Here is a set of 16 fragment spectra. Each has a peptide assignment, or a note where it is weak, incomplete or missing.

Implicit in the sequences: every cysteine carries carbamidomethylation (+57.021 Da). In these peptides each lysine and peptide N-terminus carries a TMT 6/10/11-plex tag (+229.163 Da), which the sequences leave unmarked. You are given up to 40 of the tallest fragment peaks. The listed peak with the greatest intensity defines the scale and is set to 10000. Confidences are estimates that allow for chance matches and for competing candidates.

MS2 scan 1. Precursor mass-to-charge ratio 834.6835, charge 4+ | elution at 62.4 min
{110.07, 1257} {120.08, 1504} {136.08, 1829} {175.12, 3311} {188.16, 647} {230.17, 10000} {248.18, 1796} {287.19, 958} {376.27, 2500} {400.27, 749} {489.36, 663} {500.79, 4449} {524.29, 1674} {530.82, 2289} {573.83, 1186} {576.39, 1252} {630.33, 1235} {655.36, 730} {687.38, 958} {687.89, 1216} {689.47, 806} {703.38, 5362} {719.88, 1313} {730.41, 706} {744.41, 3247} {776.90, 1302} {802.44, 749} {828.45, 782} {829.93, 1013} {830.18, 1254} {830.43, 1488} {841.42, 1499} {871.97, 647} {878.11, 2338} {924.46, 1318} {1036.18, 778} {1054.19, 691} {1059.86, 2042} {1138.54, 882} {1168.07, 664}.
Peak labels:
175.12: y1
500.79: y6++
630.33: y9++
924.46: y15++
878.11: y20+++
287.19: b1
400.27: b2
703.38: b5
530.82: b6++
687.38: b9++
744.41: b10++
828.45: b12++
871.97: b13++
1168.07: b19++
829.93: parent-H2O++++
830.18: parent-NH3++++
120.08: imm. F
136.08: imm. Y
230.17: cleaved tag
687.89: b9++ 13C
830.43: parent-NH3++++ 13C
Suggested sequence: GISTDKPSENPASFGESGDKYSAFR at M+1
Posterior probability: 90%
Other contenders: n/a
Calculated monoisotopic mass: 3333.7086 Da | Protein's organism: Mus musculus | Observed mass: 3334.705 Da (M+1 peak) | Order not shown by the fragments: S3-D5, P7-E9, P11-A12, F14-E16, S17-D19, K20-F24

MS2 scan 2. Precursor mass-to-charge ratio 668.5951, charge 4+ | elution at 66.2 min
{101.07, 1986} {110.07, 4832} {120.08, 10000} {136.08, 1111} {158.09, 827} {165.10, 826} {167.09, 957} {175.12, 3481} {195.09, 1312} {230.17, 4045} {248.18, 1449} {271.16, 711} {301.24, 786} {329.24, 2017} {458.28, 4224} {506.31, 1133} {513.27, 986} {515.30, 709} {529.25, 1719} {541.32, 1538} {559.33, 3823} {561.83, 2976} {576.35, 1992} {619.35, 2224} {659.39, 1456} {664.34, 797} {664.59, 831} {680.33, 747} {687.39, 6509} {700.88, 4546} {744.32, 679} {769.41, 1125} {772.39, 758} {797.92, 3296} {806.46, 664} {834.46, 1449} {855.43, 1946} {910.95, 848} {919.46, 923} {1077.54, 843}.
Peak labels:
175.12: y1
506.31: y4
561.83: y7++
619.35: y8++
700.88: y9++
769.41: y10++
513.27: y10+++
797.92: y11++
855.43: y12++
919.46: y13++
329.24: b1
458.28: b2
559.33: b3
687.39: b4
834.46: b5
1077.54: b7
158.09: y1-NH3
910.95: y13-NH3++
541.32: b3-H2O
301.24: a1
659.39: a4
806.46: a5
664.34: parent-NH3++++
167.09: GH-CO internal
195.09: GH internal
101.07: imm. Q
110.07: imm. H
120.08: imm. F
136.08: imm. Y
230.17: cleaved tag
664.59: parent-NH3++++ 13C
Suggested sequence: VETQFQN(+0.98)GHYDKCVFALR
Posterior probability: 98%
Other contenders: n/a
Calculated monoisotopic mass: 2670.3630 Da | Error: -4.4 ppm | Protein's organism: Mus musculus | Observed mass: 2670.351 Da | Order not shown by the fragments: K12-V14, F15-L17

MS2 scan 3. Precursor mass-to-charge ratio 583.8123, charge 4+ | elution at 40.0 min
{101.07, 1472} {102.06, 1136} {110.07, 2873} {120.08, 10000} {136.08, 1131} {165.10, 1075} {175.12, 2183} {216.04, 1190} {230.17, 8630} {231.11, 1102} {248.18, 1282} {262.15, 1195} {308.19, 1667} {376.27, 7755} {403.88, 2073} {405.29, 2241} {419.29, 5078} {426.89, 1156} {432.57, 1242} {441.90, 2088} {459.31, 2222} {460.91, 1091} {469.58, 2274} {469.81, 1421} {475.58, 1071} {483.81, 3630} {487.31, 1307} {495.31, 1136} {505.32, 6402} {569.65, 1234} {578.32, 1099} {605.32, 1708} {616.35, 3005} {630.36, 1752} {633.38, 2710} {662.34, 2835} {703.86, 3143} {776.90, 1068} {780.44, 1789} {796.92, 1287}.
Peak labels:
376.27: y1
505.32: y2
633.38: y3
780.44: y4
419.29: b3++
483.81: b4++
605.32: b5++
403.88: b5+++
662.34: b6++
441.90: b6+++
475.58: b7+++
776.90: b8++
487.31: y2-H2O
616.35: y3-NH3
308.19: y3-H2O++
703.86: b7-H2O++
101.07: imm. Q
102.06: imm. E
110.07: imm. H
120.08: imm. F
136.08: imm. Y
216.04: imm. Y(ph)
230.17: cleaved tag
Suggested sequence: KLHEY(+79.97)NTQFQEK
Posterior probability: 99%
Other contenders: n/a
Calculated monoisotopic mass: 2331.2233 Da | Error: -1.4 ppm | Protein's organism: Mus musculus | Observed mass: 2331.220 Da | Order not shown by the fragments: K1-H3

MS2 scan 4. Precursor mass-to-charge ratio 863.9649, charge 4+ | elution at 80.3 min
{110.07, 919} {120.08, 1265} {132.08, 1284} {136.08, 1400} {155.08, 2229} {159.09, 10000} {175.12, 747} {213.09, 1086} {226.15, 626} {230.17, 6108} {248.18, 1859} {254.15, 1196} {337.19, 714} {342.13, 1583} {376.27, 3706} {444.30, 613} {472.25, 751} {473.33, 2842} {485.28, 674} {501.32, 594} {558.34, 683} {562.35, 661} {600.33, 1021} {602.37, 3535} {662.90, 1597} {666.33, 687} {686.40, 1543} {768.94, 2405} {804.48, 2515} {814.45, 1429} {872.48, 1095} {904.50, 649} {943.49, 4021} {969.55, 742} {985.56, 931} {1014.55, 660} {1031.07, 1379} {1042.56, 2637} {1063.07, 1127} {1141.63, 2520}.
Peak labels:
376.27: y1
473.33: y2
804.48: y5
662.90: y7++
768.94: y9++
1063.07: y15++
444.30: b2
501.32: b3
602.37: b4
814.45: b6
943.49: b7
1042.56: b8
1141.63: b9
1031.07: y15-CH4SO++
155.08: PG internal
213.09: PD internal
254.15: PGV internal
342.13: PDE internal
120.08: imm. F
136.08: imm. Y
159.09: imm. W
230.17: cleaved tag
Suggested sequence: TLGTPDEVVWPGVTSM(+15.99)PDYKPSFPK at M+1
Posterior probability: 80%
Other contenders: TLGTPDEVVWP(+15.99)GVTSMPDYKPSFPK at M+1, 15%
Localization is not certain.
Protein's organism: Mus musculus | Observed mass: 3451.830 Da (M+1 peak)

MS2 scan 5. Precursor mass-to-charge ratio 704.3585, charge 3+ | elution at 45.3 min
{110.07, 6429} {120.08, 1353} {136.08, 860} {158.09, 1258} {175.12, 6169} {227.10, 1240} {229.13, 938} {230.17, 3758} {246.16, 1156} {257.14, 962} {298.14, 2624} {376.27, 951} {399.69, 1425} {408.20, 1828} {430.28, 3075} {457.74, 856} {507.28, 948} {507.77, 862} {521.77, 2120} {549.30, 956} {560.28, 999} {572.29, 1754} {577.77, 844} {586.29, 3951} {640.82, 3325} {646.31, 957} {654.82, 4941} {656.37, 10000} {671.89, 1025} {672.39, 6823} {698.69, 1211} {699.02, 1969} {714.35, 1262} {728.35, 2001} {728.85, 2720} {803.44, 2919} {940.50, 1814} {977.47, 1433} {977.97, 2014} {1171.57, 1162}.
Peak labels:
175.12: y1
246.16: y2
430.28: y4
656.37: y6
803.44: y7
940.50: y8
549.30: b2
408.20: b4++
457.74: b5++
521.77: b6++
1171.57: b7
586.29: b7++
654.82: b8++
728.35: b9++
158.09: y1-NH3
229.13: y2-NH3
399.69: b4-NH3++
577.77: b7-NH3++
646.31: b8-NH3++
698.69: parent-NH3+++
227.10: PE internal
298.14: PEA internal
110.07: imm. H
120.08: imm. F
230.17: cleaved tag
699.02: parent-NH3+++ 13C
728.85: b9++ 13C
Suggested sequence: M(+31.99)RHEVQEHFPEALAR
Posterior probability: 90%
Other contenders: n/a
Calculated monoisotopic mass: 2110.0581 Da | Error: -2.1 ppm | Observed mass: 2110.054 Da | Order not shown by the fragments: M1-R2, H3-E4, P10-E11, A12-L13

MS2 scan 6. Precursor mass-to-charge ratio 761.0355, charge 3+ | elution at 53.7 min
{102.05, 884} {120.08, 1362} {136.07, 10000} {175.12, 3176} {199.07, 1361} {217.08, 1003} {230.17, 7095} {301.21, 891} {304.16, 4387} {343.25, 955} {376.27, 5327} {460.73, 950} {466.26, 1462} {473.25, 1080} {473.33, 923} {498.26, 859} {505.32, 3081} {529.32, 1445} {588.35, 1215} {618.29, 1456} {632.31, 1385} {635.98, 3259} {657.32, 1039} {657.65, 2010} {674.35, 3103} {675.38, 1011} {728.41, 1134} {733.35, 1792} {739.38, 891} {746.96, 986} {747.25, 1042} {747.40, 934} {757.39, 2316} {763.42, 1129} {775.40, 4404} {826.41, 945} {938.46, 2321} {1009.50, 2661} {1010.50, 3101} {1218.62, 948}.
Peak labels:
376.27: y1
505.32: y2
739.38: y4
826.41: y5
343.25: b1
674.35: b4
775.40: b5
938.46: b6
1009.50: b7
588.35: y3-CH4SO
675.38: y4-CH4SO
757.39: b5-H2O
747.40: a5
199.07: SE-H2O internal
217.08: SE internal
102.05: imm. E
136.07: imm. Y
230.17: cleaved tag
1010.50: b7 13C
Suggested sequence: ISEDTYALDSESSM(+15.99)EK at M+2
Posterior probability: 99%
Other contenders: n/a
Calculated monoisotopic mass: 2278.0928 Da | Protein's organism: Mus musculus | Observed mass: 2280.085 Da (M+2 peak) | Order not shown by the fragments: S2-D4, L8-E11, S13-M14

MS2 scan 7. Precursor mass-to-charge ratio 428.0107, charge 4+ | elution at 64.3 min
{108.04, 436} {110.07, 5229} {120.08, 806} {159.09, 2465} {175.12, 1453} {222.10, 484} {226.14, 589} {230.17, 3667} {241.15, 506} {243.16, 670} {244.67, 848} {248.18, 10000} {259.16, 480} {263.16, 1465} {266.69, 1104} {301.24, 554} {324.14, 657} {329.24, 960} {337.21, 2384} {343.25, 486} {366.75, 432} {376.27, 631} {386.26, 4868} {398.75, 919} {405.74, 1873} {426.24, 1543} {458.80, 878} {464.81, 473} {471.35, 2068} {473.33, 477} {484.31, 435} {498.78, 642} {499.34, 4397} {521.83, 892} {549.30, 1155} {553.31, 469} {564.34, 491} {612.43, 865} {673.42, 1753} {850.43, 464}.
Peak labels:
376.27: y1
473.33: y2
464.81: y6++
553.31: b2
110.07: imm. H
159.09: imm. W
230.17: cleaved tag
Suggested sequence: WHLN(+0.98)LSVRPK
Posterior probability: 35%
Other contenders: WHLNLSVRPK at M+1, 10%
The 1 Da shift has two readings: isotope or deamidation.
Observed mass: 1708.014 Da

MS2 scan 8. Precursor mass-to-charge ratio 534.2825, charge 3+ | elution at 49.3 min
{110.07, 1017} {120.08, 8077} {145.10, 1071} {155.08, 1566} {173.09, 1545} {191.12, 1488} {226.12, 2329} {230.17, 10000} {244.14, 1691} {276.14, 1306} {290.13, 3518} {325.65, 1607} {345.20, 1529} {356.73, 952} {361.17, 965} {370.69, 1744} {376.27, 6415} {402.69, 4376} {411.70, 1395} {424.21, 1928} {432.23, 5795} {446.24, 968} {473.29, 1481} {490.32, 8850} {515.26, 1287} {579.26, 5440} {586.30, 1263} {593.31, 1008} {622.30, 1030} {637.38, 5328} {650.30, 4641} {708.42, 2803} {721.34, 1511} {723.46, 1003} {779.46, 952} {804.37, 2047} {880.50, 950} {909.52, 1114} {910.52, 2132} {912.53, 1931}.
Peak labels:
376.27: y1
490.32: y2
637.38: y3
708.42: y4
779.46: y5
880.50: y6
432.23: b2
579.26: b3
650.30: b4
721.34: b5
473.29: y2-NH3
515.26: b3-CH4SO
586.30: b4-CH4SO
804.37: b6-H2O
622.30: a4
145.10: AT-CO internal
155.08: AT-H2O internal
173.09: AT internal
120.08: imm. F
230.17: cleaved tag
Suggested sequence: SN(+0.98)M(+15.99)AATAAFNK
Posterior probability: 95%
Other contenders: n/a
Calculated monoisotopic mass: 1599.8332 Da | Error: -4.7 ppm | Observed mass: 1599.826 Da | Order not shown by the fragments: S1-N2

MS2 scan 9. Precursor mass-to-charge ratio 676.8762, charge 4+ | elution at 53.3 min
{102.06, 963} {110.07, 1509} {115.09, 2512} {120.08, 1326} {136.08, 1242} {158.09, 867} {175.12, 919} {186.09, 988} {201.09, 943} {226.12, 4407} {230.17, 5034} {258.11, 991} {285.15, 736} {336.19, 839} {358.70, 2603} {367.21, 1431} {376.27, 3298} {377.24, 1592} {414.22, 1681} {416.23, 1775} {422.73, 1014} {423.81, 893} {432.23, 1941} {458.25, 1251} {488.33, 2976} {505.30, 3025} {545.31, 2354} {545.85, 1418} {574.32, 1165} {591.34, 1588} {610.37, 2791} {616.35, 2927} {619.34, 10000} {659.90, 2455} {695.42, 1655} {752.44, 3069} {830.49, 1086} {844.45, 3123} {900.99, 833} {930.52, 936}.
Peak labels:
376.27: y1
423.81: y3++
488.33: y4++
545.85: y5++
610.37: y6++
659.90: y7++
695.42: y8++
752.44: y9++
830.49: y11++
930.52: y13++
377.24: b1
505.30: b2
619.34: b3
844.45: b5
591.34: a3
158.09: NA-CO internal
186.09: NA internal
201.09: AE internal
226.12: PQ internal
258.11: AEG internal
285.15: VNA internal
102.06: imm. E
120.08: imm. F
230.17: cleaved tag
Suggested sequence: FQNPQAEGVNAVEDEIKK at M+1
Posterior probability: 99%
Other contenders: n/a
Calculated monoisotopic mass: 2702.4848 Da | Protein's organism: Mus musculus | Observed mass: 2703.476 Da (M+1 peak) | Order not shown by the fragments: P4-Q5, A6-E7, G8-V9, I16-K17

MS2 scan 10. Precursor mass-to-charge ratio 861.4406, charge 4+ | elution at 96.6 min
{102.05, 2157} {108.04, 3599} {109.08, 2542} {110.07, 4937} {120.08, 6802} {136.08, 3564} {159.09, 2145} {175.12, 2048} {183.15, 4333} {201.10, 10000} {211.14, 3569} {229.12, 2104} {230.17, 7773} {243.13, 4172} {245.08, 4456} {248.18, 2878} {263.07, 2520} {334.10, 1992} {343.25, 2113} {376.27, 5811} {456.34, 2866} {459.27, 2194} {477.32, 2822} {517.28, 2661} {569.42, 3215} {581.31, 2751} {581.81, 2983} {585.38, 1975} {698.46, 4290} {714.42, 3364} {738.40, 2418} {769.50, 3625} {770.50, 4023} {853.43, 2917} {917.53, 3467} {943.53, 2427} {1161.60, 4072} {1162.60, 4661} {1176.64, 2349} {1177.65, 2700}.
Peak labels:
376.27: y1
477.32: y2
738.40: y4
853.43: y5
1176.64: y8
343.25: b1
456.34: b2
585.38: b3
714.42: b4
943.53: b6
102.05: imm. E
120.08: imm. F
230.17: cleaved tag
1177.65: y8 13C
Suggested sequence: LLEETQLDM(+15.99)SEFDNLLQPIIDTCTK at M+2
Posterior probability: 55%
Other contenders: LLEETQLDM(+15.99)SEFDN(+0.98)LLQPIIDTCTK at M+1, 25%; LLEETQLDM(+15.99)SEFDNLLQ(+0.98)PIIDTCTK at M+1, 5%
The 1 Da shift has two readings: isotope or deamidation.
Protein's organism: Mus musculus | Observed mass: 3441.733 Da (M+2 peak)

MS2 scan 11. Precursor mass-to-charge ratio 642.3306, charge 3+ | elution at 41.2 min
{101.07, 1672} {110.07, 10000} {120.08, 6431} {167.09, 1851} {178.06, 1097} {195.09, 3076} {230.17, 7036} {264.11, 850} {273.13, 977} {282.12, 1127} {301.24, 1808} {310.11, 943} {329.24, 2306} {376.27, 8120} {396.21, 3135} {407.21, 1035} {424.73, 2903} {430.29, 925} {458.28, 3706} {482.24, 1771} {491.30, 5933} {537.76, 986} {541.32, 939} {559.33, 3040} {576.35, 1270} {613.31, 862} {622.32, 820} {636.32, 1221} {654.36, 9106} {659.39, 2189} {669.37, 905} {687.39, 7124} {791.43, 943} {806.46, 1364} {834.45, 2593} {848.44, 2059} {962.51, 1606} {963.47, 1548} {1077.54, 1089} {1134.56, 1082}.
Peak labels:
376.27: y1
491.30: y2
654.36: y3
791.43: y4
396.21: y4++
848.44: y5
424.73: y5++
963.47: y6
482.24: y6++
329.24: b1
458.28: b2
559.33: b3
687.39: b4
834.45: b5
962.51: b6
1077.54: b7
1134.56: b8
636.32: b9++
537.76: y7-NH3++
541.32: b3-H2O
669.37: b4-H2O
301.24: a1
430.29: a2
659.39: a4
806.46: a5
167.09: GH-CO internal
195.09: GH internal
310.11: N(+0.98)GH internal
101.07: imm. Q
110.07: imm. H
120.08: imm. F
230.17: cleaved tag
Suggested sequence: VETQFQN(+0.98)GHYDK
Posterior probability: 99%
Other contenders: n/a
Calculated monoisotopic mass: 1923.9732 Da | Error: -1.7 ppm | Protein's organism: Mus musculus | Observed mass: 1923.970 Da | Order not shown by the fragments: none

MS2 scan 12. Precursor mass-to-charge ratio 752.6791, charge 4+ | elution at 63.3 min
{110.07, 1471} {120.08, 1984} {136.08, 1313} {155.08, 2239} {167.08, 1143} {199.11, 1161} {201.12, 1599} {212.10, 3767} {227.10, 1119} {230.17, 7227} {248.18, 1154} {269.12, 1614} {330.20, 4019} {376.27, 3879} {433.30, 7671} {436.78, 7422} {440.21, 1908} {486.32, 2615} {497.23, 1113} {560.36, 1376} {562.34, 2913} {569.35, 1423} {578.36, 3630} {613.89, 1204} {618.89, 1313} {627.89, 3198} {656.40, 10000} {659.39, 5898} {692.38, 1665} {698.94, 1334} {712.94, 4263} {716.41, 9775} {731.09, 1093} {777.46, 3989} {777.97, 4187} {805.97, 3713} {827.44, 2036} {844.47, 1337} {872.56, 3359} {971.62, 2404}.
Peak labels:
376.27: y1
433.30: y2
562.34: y3
659.39: y4
330.20: y4++
716.41: y5
844.47: y6
872.56: b4
436.78: b4++
971.62: b5
486.32: b5++
578.36: b7++
627.89: b8++
656.40: b9++
712.94: b10++
777.46: b11++
805.97: b12++
827.44: y6-NH3
569.35: b7-H2O++
618.89: b8-H2O++
155.08: GP internal
199.11: PE-CO internal
212.10: PN internal
227.10: PE internal
269.12: GPN internal
440.21: PNID internal
230.17: cleaved tag
777.97: b11++ 13C
Suggested sequence: IKGDVPSVGLEGPNIDLQGPEGK at M+1
Posterior probability: 90%
Other contenders: IKGDVPSVGLEGPN(+0.98)IDLQGPEGK, 5%
The 1 Da shift has two readings: isotope or deamidation.
Calculated monoisotopic mass: 3005.7006 Da | Protein's organism: Mus musculus | Observed mass: 3006.687 Da (M+1 peak) | Order not shown by the fragments: I1-D4, P6-S7, P13-L17

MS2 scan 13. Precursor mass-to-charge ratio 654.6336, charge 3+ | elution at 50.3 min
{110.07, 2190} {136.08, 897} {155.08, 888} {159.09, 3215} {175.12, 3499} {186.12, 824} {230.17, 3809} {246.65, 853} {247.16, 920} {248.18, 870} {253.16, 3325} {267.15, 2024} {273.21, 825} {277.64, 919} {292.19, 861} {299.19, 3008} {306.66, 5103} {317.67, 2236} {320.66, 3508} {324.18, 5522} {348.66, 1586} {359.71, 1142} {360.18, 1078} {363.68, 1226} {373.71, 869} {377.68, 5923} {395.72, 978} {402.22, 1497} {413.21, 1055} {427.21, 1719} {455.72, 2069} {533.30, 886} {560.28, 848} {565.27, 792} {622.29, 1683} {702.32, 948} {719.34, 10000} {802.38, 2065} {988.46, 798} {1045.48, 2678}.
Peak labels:
175.12: y1
565.27: y4
622.29: y5
719.34: y6
360.18: y6++
320.66: b3++
377.68: b4++
427.21: b5++
455.72: b6++
702.32: y6-NH3
802.38: y7-CH4SO
988.46: y8-CH4SO
1045.48: y9-CH4SO
155.08: PG internal
110.07: imm. H
159.09: imm. W
230.17: cleaved tag
Suggested sequence: CPH(+15.99)NVGWM(+15.99)PGFNER
Posterior probability: 40%
Other contenders: CP(+15.99)HNVGWM(+15.99)PGFNER, 20%; CPH(+15.99)NVGW(+15.99)MPGFNER, 10%
Localization is not certain.
Observed mass: 1960.879 Da

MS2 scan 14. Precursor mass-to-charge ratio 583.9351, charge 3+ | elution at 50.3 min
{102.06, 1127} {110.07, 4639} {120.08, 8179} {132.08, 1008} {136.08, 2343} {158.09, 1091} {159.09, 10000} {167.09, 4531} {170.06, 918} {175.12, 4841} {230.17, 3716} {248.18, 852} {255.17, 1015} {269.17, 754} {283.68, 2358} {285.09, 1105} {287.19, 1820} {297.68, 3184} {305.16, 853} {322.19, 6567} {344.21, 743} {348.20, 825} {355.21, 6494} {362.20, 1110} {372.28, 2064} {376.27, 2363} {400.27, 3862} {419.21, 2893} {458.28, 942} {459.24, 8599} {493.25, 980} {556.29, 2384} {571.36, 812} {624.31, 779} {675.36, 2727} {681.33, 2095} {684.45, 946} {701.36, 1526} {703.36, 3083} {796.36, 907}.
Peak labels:
175.12: y1
419.21: y3
287.19: b1
344.21: b2
459.24: b3
556.29: b4
703.36: b5
158.09: y1-NH3
355.21: y3-CH4SO
624.31: y6-CH4SO
681.33: y7-CH4SO
796.36: y8-CH4SO
675.36: a5
120.08: imm. F
159.09: imm. W
230.17: cleaved tag
Suggested sequence: GGDPFWDGPGDPM(+15.99)R at M+1
Posterior probability: 95%
Other contenders: n/a
Calculated monoisotopic mass: 1747.7827 Da | Protein's organism: Mus musculus | Observed mass: 1748.783 Da (M+1 peak) | Order not shown by the fragments: W6-D11, P12-M13

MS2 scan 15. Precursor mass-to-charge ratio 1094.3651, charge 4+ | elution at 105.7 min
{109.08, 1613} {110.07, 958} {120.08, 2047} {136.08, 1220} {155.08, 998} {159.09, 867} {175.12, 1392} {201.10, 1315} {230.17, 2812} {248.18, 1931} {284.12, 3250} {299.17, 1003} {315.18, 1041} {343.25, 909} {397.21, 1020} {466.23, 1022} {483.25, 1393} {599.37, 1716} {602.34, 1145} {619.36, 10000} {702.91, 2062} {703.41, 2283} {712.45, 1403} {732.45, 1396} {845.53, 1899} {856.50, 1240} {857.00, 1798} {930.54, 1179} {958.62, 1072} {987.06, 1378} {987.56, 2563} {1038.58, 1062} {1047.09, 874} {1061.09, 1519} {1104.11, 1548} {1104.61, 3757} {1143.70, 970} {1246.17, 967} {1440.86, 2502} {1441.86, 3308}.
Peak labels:
175.12: y1
619.36: y5
732.45: y6
845.53: y7
958.62: y8
1143.70: y10
1440.86: y13
343.25: b1
599.37: b4
712.45: b5
1038.58: b8
702.91: b11++
856.50: b14++
987.56: b16++
1061.09: b17++
1104.61: b18++
1246.17: b21++
602.34: y5-NH3
155.08: PG internal
284.12: PGE internal
299.17: LNA internal
397.21: PGEL internal
483.25: PSLNA internal
110.07: imm. H
120.08: imm. F
230.17: cleaved tag
703.41: b11++ 13C
857.00: b14++ 13C
1441.86: y13 13C
Suggested sequence: LGAQLPNDRPLPPLFN(+0.98)FSPGELSIQPSLNAILIPPHLR at M+2
Posterior probability: 45%
Other contenders: LGAQLPNDRPLPPLFNFSPGELSIQPSLNAILIPPHLR at M+3, 40%
The 1 Da shift has two readings: isotope or deamidation.
Protein's organism: Mus musculus | Observed mass: 4373.431 Da (M+2 peak)

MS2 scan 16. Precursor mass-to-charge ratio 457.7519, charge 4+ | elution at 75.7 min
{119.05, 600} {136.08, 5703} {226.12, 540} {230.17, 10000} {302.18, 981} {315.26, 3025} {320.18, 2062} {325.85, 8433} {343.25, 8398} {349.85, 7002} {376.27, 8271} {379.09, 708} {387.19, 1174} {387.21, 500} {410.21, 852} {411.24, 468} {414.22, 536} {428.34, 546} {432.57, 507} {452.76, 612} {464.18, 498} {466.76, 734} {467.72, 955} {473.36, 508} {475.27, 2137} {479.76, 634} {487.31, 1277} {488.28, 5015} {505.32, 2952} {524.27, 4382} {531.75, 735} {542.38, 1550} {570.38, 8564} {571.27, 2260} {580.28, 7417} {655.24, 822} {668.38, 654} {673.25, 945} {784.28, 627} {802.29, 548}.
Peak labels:
376.27: y1
505.32: y2
668.38: y3
467.72: y5++
531.75: y6++
580.28: y7++
343.25: b1
570.38: b3
487.31: y2-H2O
571.27: y7-H2O++
315.26: a1
428.34: a2
542.38: a3
226.12: PQ internal
379.09: PQD(+37.95) internal
655.24: PQD(+37.95)LY internal
784.28: PQD(+37.95)LYE internal
136.08: imm. Y
230.17: cleaved tag
Suggested sequence: ILNVPQDLYEK and a calcium ion in place of two protons (+37.947 Da), position not fixed by the fragments
Posterior probability: 90%
Other contenders: n/a
Protein's organism: Mus musculus | Observed mass: 1826.978 Da

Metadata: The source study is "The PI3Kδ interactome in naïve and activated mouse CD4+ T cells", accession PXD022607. This sample is of Mus musculus origin. Experimental condition: material: CD4+ T cell blasts; extract: streptavidin affinity purification; mixed: p110δ-AviTag vs control pull-down, unstimulated vs TCR-stimulated. Proteolysis was carried out with trypsin. These are HCD spectra acquired on Q Exactive Plus.